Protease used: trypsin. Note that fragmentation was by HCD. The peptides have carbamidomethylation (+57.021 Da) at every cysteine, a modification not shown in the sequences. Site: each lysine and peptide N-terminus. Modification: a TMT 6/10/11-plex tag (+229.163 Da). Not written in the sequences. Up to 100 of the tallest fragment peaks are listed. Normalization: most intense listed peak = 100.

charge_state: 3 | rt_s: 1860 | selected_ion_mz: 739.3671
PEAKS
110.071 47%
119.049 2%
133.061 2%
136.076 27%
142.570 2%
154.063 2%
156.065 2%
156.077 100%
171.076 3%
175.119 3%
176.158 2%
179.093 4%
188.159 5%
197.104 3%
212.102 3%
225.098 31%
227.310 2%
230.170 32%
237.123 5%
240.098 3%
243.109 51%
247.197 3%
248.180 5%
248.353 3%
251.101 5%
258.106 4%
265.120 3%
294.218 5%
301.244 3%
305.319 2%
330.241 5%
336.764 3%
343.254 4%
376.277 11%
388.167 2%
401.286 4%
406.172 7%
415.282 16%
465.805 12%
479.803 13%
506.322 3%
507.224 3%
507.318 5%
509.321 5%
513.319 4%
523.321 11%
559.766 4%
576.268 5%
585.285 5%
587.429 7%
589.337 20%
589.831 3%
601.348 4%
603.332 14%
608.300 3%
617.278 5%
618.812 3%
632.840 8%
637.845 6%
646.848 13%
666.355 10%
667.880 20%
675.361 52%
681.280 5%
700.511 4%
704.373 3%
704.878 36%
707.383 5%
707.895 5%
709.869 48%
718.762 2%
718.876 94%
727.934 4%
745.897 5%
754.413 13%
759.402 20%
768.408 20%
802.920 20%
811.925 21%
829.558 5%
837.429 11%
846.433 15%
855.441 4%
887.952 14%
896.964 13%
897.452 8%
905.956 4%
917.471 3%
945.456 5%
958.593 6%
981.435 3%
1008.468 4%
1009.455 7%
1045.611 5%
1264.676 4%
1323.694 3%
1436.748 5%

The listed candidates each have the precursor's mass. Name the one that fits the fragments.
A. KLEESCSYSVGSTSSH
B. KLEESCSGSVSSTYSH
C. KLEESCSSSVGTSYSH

B, sequence KLEESCSGSVSSTYSH. Matches among the b and y ions: 13 for A, 22 for B and 16 for C.

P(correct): 99%
Interpreted peaks: 110.071 (imm H), 136.076 (imm Y), 156.077 (y1), 225.098 (y2-H2O), 230.170 (tag ion), 237.123 (internal-TY-CO), 243.109 (y2), 251.101 (internal-YS), 265.120 (internal-TY), 294.218 (b1++), 388.167 (y3-H2O), 406.172 (y3), 415.282 (b3++), 479.803 (b4++), 507.224 (y4), 523.321 (b5++), 587.429 (b1), 603.332 (b6++), 637.845 (b7-H2O++), 646.848 (b7++), 666.355 (b8-H2O++), 675.361 (b8++), 681.280 (y6), 700.511 (b2), 709.869 (b9-H2O++), 718.876 (b9++), 759.402 (b10-H2O++), 768.408 (b10++), 802.920 (b11-H2O++), 811.925 (b11++), 829.558 (b3), 846.433 (b12-H2O++), 855.441 (b12++), 896.964 (b13-H2O++), 897.452 (b13-NH3++), 905.956 (b13++), 958.593 (b4), 1436.748 (b9)